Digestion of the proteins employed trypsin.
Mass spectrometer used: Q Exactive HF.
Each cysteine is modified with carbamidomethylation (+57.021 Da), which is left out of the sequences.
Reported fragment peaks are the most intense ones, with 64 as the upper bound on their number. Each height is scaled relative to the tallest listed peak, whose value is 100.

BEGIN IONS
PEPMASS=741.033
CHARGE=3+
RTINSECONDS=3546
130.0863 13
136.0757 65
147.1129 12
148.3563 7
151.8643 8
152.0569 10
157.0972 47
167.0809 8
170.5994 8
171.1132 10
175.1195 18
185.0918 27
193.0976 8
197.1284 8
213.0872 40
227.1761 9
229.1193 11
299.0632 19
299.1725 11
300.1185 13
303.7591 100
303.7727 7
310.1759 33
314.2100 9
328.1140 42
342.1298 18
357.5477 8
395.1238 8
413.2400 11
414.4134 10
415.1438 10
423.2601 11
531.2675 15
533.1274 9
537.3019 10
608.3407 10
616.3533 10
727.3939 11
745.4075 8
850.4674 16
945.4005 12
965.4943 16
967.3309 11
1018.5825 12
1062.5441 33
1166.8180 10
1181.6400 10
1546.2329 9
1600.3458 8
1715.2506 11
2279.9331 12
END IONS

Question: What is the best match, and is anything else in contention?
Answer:
1. SPDDPNRYITPDELANLYK (confidence 99%)

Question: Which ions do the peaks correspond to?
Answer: imm. Y = 136.0757 | a2 = 157.0972 | internal PDD = 328.1140 | y2 = 310.1759 | y9 = 1062.5441 | b2 = 185.0918 | internal PDE = 342.1298 | y7 = 850.4674 | y8 = 965.4943 | internal PNRY = 531.2675 | b3 = 300.1185 | y1-NH3 = 130.0863 | b8 = 945.4005 | y1 = 147.1129 | internal LAN = 299.1725 | y3 = 423.2601 | y5 = 608.3407 | y4 = 537.3019 | b4 = 415.1438 | b2-H2O = 167.0809